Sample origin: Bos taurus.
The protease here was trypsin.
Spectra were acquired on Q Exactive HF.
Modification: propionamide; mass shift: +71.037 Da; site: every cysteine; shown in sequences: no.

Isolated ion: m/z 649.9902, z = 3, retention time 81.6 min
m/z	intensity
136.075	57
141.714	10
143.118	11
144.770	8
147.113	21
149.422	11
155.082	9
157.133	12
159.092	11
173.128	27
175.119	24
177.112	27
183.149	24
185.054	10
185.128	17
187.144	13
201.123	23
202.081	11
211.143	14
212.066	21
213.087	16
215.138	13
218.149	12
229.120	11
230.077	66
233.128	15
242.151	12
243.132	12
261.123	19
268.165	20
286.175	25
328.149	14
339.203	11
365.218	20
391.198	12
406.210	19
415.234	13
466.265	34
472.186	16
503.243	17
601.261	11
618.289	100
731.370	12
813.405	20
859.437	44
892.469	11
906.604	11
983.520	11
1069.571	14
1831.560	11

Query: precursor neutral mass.
1946.949 Da; that is (m/z − 1.00728) times 3.

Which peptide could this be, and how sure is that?
DNFPYLEPLGAIPDMQK, 99%

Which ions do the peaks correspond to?
618.289 → y5
230.077 → b2
136.075 → imm. Y
859.437 → y8
183.149 → int(PL-CO)
212.066 → b2-H2O
147.113 → y1
268.165 → int(PLG)
261.123 → y4²⁺
406.210 → y3
185.128 → int(AI)
472.186 → int(PDMQ)
213.087 → int(PD)
211.143 → int(PL)
1069.571 → y10
215.138 → int(LE-CO)
157.133 → int(AI-CO)
243.132 → int(LE)
731.370 → y6
242.151 → int(LGA)
339.203 → int(PLGA)
601.261 → y5-NH3
202.081 → a2